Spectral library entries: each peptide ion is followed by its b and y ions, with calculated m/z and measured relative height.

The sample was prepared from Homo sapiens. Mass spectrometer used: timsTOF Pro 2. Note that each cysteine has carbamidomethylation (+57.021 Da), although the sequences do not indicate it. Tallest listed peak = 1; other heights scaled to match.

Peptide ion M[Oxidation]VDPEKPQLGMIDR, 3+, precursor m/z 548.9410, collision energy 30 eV
247.111=0.50 <b2>
296.150=0.40 <y5++>
362.138=0.34 <b3>
465.247=0.36 <y8++>
471.223=0.28 <b8++>
529.295=0.48 <y9++>
534.270=0.33 <y4>
591.292=0.62 <y5>
593.816=0.22 <y10++>
642.342=1.00 <y11++>
699.856=0.68 <y12++>
704.376=0.31 <y6>
749.390=0.31 <y13++>
832.435=0.14 <y7>
929.487=0.45 <y8>
941.440=0.19 <b8>
1057.582=0.15 <y9>
1186.625=0.21 <y10>
1283.678=0.19 <y11>

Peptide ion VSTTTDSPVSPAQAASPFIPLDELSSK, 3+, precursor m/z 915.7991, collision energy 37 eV
623.340=0.70 <y11++>
666.856=1.00 <y12++>
692.310=0.35 <b7>
702.374=0.49 <y13++>
888.431=0.39 <b9>
888.467=0.50 <y8>
975.463=0.62 <b10>
1001.551=0.50 <y9>
1027.544=0.43 <y20++>
1148.620=0.56 <y10>
1245.672=0.39 <y11>

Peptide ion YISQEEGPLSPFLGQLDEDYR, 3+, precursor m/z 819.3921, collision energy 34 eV
676.828=0.53 <y11++>
697.279=0.38 <y5>
720.344=1.00 <y12++>
750.330=0.60 <b6>
807.352=0.50 <b7>
995.443=0.31 <y8>
1104.521=0.50 <b10>

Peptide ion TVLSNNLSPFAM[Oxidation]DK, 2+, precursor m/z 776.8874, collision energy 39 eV
201.123=1.00 <b2>
314.207=0.34 <b3>
409.175=0.49 <y3>
515.282=0.62 <b5>
629.325=0.43 <b6>
724.333=0.44 <y6>
742.409=0.46 <b7>
811.365=0.65 <y7>
924.450=0.50 <y8>
1038.492=0.33 <y9>
1073.563=0.49 <b10>
1152.535=0.15 <y10>
1352.651=0.50 <y12>

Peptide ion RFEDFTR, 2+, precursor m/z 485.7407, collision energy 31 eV
423.235=0.28 <y3>
433.219=0.43 <b3>
538.262=0.24 <y4>
548.246=0.47 <b4>
667.305=0.16 <y5>
695.315=0.60 <b5>
796.362=0.21 <b6>
814.373=1.00 <y6>

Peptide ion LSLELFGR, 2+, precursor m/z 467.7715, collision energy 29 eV
379.209=0.19 <y3>
443.250=0.07 <b4>
492.293=0.71 <y4>
556.334=0.19 <b5>
621.336=1.00 <y5>
734.420=0.48 <y6>
821.452=0.52 <y7>

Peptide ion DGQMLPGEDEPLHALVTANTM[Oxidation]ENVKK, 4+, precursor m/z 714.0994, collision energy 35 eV
301.114=0.65 <b3>
432.155=1.00 <b4>
433.226=0.63 <y7++>
488.319=0.39 <y4>
525.766=0.64 <y9++>
545.239=0.39 <b5>
617.362=0.41 <y5>
625.824=0.61 <y11++>
682.366=0.04 <y12++>
717.885=0.75 <y13++>
764.397=0.52 <y6>
802.375=0.04 <b15++>
865.445=0.42 <y7>
891.483=0.35 <y16++>
902.433=0.54 <b17++>
979.488=0.27 <y8>
1050.525=0.78 <y9>
1106.549=0.58 <y20++>
1151.573=0.34 <y10>
1155.076=0.62 <y21++>
1250.641=0.58 <y11>

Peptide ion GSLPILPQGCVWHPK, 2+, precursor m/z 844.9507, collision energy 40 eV
468.282=0.41 <b5>
567.304=0.62 <y4>
581.366=1.00 <b6>
883.424=0.51 <y7>
1108.536=0.74 <y9>
1221.620=0.33 <y10>
1445.736=0.79 <b13>

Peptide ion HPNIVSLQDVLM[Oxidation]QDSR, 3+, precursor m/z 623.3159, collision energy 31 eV
262.151=0.93 <y2>
383.182=1.00 <y6++>
462.246=0.52 <b4>
502.762=0.90 <b9++>
561.314=0.46 <b5>
648.346=0.33 <b6>
652.272=0.96 <y5>
761.430=0.35 <b7>
765.356=0.79 <y6>
889.489=0.43 <b8>
1004.516=0.41 <b9>

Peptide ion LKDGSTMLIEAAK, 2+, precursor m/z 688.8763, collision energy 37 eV
242.186=0.41 <b2>
289.187=0.23 <y3>
357.213=0.80 <b3>
418.230=0.88 <y4>
501.267=0.65 <b5>
531.314=0.60 <y5>
644.398=1.00 <y6>
733.355=0.37 <b7>
775.438=0.32 <y7>
846.439=0.60 <b8>
876.486=0.38 <y8>
959.523=0.43 <b9>
963.518=0.34 <y9>
1020.539=0.29 <y10>
1088.566=0.58 <b10>
1135.566=0.46 <y11>

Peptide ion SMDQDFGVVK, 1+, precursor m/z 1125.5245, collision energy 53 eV
402.271=0.62 <y4>
462.165=0.95 <b4>
549.340=1.00 <y5>
577.192=0.71 <b5>
781.282=0.61 <b7>
792.425=0.19 <y7>
907.452=0.97 <y8>
979.419=0.63 <b9>

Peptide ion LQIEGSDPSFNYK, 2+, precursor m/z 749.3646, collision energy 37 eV
242.150=0.53 <b2>
310.176=0.71 <y2>
355.234=0.97 <b3>
571.287=0.48 <y4>
743.357=0.56 <b7>
755.372=0.46 <y6>
840.410=0.97 <b8>
870.399=0.44 <y7>
927.442=0.14 <b9>
957.431=0.38 <y8>
1014.453=0.55 <y9>
1143.495=1.00 <y10>
1256.579=0.35 <y11>
1351.616=0.56 <b12>

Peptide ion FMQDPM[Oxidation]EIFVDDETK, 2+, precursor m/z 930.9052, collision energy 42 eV
279.116=0.73 <b2>
407.175=0.69 <b3>
492.230=0.48 <y4>
522.202=0.61 <b4>
607.257=0.44 <y5>
706.325=1.00 <y6>
853.394=0.38 <y7>
966.478=0.74 <y8>
1008.417=0.34 <b8>
1242.556=0.47 <y10>
1339.609=0.38 <y11>
1454.635=0.78 <y12>